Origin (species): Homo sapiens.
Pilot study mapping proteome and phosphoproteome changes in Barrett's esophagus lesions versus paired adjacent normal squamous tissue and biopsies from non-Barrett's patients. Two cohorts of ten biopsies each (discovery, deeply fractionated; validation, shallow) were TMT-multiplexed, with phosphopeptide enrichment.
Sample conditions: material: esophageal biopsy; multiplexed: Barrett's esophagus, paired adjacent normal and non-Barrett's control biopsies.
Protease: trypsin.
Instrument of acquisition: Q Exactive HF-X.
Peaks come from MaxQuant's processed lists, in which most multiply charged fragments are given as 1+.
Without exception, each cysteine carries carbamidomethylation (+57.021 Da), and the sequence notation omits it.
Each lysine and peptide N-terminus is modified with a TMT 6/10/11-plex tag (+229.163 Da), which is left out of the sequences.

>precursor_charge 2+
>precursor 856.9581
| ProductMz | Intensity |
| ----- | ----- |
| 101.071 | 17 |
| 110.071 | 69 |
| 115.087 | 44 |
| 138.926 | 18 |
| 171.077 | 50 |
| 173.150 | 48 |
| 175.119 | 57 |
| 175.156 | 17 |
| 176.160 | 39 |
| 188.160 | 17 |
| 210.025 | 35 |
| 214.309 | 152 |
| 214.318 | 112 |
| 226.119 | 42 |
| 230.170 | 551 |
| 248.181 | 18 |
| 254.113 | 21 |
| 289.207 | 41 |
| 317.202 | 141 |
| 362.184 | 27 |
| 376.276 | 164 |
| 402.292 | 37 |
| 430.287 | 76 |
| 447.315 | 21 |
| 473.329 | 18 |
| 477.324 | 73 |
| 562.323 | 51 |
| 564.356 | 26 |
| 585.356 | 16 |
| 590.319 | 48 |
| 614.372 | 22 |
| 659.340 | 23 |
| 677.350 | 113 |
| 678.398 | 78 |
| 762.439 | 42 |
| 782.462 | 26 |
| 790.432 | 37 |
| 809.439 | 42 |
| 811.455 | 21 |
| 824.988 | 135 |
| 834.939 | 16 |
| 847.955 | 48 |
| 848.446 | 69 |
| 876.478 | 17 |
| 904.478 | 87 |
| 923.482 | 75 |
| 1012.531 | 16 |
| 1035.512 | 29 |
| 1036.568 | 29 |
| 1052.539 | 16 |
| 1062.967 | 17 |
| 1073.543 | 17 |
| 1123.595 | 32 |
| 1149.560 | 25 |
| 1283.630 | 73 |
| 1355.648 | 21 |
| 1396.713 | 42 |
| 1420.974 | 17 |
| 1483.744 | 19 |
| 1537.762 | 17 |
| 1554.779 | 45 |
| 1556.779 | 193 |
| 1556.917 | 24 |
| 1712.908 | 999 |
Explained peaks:
y1+: 376.276
y2+: 477.324
y3+: 564.356
y4+: 678.398
y5+: 809.439
y6+: 923.482
y7+: 1036.568
y8+: 1123.595
y9+: 1283.630
y10+: 1396.713
b1+: 317.202
b2+: 430.287
b3+: 590.319
b4+: 677.350
b5+: 790.432
b6+: 904.478
b7+: 1035.512
b8+: 1149.560
b4-H2O+: 659.340
a1+: 289.207
a2+: 402.292
a3+: 562.323
a5+: 762.439
a6+: 876.478
precursor-H2O++: 847.955
precursor-NH3++: 848.446
precursor+: 1712.908
intact tag: 230.170
Top candidate: SLCSLNMNSTK, 99%
Mods: only the fixed ones
Precursor error: +0.8 ppm
Explained intensity: 68%
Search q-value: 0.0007
Species: Homo sapiens